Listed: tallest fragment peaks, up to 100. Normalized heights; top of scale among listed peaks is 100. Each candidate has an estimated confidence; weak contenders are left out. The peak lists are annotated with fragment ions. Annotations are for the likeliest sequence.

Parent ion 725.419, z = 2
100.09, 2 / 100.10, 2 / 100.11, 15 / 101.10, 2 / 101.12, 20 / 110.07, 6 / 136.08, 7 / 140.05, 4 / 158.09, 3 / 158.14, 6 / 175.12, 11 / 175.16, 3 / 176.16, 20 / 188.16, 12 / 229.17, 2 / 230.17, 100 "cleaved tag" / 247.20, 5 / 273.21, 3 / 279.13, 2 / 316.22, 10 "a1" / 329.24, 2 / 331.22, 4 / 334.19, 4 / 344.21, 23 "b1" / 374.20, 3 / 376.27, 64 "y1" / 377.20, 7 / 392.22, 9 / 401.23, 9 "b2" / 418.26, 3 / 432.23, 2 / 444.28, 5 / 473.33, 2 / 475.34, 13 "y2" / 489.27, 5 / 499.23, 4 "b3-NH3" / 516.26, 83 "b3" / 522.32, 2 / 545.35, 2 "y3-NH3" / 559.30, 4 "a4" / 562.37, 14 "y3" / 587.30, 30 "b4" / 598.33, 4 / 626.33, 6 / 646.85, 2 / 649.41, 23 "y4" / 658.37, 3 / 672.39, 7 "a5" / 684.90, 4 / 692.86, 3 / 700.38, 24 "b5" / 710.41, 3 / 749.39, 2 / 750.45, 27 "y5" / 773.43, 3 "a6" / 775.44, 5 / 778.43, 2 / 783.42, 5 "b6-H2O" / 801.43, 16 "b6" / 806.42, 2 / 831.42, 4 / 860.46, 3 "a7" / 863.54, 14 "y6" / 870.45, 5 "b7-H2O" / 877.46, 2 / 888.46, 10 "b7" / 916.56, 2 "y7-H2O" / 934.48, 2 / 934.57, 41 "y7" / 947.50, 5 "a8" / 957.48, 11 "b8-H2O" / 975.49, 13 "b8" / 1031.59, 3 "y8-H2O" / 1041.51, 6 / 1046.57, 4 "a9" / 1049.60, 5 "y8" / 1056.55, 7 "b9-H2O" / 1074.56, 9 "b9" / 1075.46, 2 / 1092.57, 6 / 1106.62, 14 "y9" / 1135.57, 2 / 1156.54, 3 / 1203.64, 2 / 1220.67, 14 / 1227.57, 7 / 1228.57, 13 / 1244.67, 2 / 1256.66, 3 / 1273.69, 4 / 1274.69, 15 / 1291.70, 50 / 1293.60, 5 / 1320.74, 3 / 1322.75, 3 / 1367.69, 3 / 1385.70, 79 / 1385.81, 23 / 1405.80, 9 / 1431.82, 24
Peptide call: [TMT6plex]-NGDALTSSVK[TMT6plex]
Confidence: 99%
Modified residues: a TMT 6/10/11-plex tag on the N-terminus and a TMT 6/10/11-plex tag on K10; Chemical formula: C56[13C]8H110N14[15N]2O21; Bond coverage: 9 of 9; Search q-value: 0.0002; Protein match: Doublecortin domain-containing protein (NEMVEDRAFT_v1g200495, A7RQ95); Location: 136-145; Protein's organism: Nematostella vectensis

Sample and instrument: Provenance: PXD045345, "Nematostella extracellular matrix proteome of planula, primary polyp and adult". The sample originates from Nematostella vectensis. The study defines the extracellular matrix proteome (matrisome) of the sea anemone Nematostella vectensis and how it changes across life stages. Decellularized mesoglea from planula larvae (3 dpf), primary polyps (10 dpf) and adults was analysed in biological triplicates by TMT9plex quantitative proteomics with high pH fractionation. Sample details: material: decellularized mesoglea (extracellular matrix). The protease used was trypsin. Spectra were acquired on Q Exactive.